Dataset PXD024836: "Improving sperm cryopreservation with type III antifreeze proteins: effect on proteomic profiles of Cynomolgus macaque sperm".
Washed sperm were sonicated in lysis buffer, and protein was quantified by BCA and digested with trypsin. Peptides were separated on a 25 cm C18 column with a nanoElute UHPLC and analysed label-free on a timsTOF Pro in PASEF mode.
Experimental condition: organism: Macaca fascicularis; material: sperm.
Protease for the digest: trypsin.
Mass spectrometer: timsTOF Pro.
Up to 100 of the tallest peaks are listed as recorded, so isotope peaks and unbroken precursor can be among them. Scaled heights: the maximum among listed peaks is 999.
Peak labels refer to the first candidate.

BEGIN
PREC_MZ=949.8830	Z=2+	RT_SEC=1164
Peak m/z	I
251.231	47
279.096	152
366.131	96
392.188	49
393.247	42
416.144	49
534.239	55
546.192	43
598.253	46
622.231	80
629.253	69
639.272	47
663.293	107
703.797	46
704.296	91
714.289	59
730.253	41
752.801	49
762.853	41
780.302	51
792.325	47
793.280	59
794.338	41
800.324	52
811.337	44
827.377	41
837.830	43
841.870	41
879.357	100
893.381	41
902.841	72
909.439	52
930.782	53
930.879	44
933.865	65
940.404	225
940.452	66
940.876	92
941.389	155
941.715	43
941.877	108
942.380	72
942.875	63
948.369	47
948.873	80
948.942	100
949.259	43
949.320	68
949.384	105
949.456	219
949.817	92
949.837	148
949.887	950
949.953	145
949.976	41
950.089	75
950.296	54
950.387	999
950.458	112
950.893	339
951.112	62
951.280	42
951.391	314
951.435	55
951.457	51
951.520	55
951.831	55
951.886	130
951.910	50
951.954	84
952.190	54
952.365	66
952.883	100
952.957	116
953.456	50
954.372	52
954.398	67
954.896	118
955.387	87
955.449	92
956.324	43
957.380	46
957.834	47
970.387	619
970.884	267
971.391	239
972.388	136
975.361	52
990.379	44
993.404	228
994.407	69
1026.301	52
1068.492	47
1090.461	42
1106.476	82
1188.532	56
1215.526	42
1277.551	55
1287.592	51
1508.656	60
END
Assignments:
  279.096 b2
  534.239 y4
  622.231 b5
  639.272 y11++
  663.293 y5
  703.797 y12++
  752.801 y13-NH3++
  792.325 y6
  793.280 b7
  879.357 y7
  940.876 p-H2O++
  941.389 p-NH3++
  949.887 p++
  993.404 y8
  994.407 y8 M+1
  1106.476 y9
  1277.551 y11
Leading candidate: YDVDEGNINSEEEETR
How sure: 0.99
Mods: none
Molecular formula: C76H115N21O36
Monoisotopic mass: 1897.7814 Da
Precursor neutral mass: 1897.751 Da
Residues whose order the peaks leave open: Y1-D2, V3-D4, G6-N7, E13-R16